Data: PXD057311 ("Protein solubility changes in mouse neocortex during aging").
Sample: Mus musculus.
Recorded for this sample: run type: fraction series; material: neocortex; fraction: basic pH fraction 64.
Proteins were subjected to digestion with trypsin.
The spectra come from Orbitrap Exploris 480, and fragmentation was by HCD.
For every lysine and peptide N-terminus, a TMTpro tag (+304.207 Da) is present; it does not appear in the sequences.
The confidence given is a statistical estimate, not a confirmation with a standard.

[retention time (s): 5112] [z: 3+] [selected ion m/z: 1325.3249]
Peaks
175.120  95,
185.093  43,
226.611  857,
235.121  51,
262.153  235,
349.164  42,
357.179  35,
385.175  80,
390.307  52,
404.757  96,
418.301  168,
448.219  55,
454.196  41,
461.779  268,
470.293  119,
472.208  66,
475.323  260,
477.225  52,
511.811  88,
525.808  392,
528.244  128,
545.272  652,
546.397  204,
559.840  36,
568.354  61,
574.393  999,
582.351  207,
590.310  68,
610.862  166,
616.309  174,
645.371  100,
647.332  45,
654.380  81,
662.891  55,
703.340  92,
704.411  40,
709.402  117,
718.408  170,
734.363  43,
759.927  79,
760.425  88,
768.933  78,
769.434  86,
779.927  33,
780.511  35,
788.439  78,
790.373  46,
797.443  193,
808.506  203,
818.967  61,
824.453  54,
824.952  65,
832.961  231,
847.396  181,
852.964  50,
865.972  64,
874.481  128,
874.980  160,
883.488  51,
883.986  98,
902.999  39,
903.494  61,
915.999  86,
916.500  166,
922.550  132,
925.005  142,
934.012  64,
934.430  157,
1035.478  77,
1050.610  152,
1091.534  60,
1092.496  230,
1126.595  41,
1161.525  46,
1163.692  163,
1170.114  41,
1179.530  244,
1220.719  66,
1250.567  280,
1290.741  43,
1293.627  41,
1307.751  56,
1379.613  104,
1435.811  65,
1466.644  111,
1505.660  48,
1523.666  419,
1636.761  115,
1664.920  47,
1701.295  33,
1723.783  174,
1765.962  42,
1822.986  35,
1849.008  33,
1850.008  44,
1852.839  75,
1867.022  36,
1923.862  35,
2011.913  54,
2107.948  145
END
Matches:
- LGVPHNQLGSQTGATTPSAESLGSEASGTSGSSAPGESR (99%)
Theoretical neutral mass: 3972.9222 Da; Precursor error: +7.7 ppm; Share of listed intensity explained: 82%; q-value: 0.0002; Protein match: Striated muscle-specific serine/threonine-protein kinase (Speg, Q62407); Residues: 2507-2545; Protein's organism: Mus musculus; Residues the ladder does not order: P4-H5, P17-S18, G36-E37
Labelled peaks:
ion	m/z
y1	175.120
y2	262.153
y4	448.219
y5	545.272
y6	616.309
y7	703.340
y8	790.373
y9	847.396
y10	934.430
y11	1035.478
y12	1092.496
y13	1179.530
y14	1250.567
y15	1379.613
y16	1466.644
y17	1523.666
y18	1636.761
y19	1723.783
y20	1852.839
y21	1923.862
y23	2107.948
b1	418.301
b2	475.323
b3	574.393
b5	808.506
b5²⁺	404.757
b6	922.550
b6²⁺	461.779
b7	1050.610
b7²⁺	525.808
b8	1163.692
b8²⁺	582.351
b9	1220.719
b9²⁺	610.862
b10	1307.751
b10²⁺	654.380
b11	1435.811
b11²⁺	718.408
b12²⁺	768.933
b13²⁺	797.443
b14	1664.920
b14²⁺	832.961
b15	1765.962
b15²⁺	883.488
b16	1867.022
b16²⁺	934.012
y5-NH3	528.244
y13-H2O	1161.525
y17-H2O	1505.660
b10-H2O²⁺	645.371
b11-H2O²⁺	709.402
b12-H2O²⁺	759.927
b12-NH3²⁺	760.425
b13-H2O²⁺	788.439
b14-NH3²⁺	824.453
b15-H2O²⁺	874.481
b15-NH3²⁺	874.980
b16-H2O	1849.008
b16-H2O²⁺	925.005
a1	390.307
a3	546.397
a5	780.511
int. PS	185.093
int. PH	235.121
int. PHN	349.164
int. TPSA	357.179
int. PSAE	385.175
int. PSAES	472.208
int. PHNQ	477.225
int. PHNQL	590.310
int. PHNQLG	647.332
b12²⁺+i	769.434
b14-NH3²⁺+i	824.952
b15²⁺+i	883.986
b16-H2O+i	1850.008